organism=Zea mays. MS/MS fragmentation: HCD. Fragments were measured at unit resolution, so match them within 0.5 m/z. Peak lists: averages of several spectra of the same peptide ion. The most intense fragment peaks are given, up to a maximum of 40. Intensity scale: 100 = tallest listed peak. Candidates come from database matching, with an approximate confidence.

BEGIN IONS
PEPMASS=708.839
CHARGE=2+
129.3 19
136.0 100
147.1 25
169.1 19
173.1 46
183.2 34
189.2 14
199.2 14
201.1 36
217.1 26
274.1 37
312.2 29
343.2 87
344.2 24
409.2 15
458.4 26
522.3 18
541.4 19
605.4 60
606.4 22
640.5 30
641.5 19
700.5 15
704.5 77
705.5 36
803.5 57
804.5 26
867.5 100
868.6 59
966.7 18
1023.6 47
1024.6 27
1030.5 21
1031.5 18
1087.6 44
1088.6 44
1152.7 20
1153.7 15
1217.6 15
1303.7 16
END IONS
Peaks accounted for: imm. Y = 136.0, y1 = 147.1, a2 = 173.1, b2-18 = 183.2, b2 = 201.1, b3-18 = 312.2, y3 = 343.2, y4 = 458.4, a5 = 522.3, y5 = 605.4, y5 iso1 = 606.4, y6 = 704.5, y6 iso1 = 705.5, y7 = 867.5, y7 iso1 = 868.6, y8 = 1030.5, y9 = 1087.6, y11 = 1303.7
Ranking:
* LSEGYYVM(+15.99)DPVK | 0.99
Modifications: oxidation on M8
Monoisotopic mass: 1415.6643 Da
Explained intensity: 61%
Backbone bonds with an ion: 10 of 11
Order taken from the database: P10-V11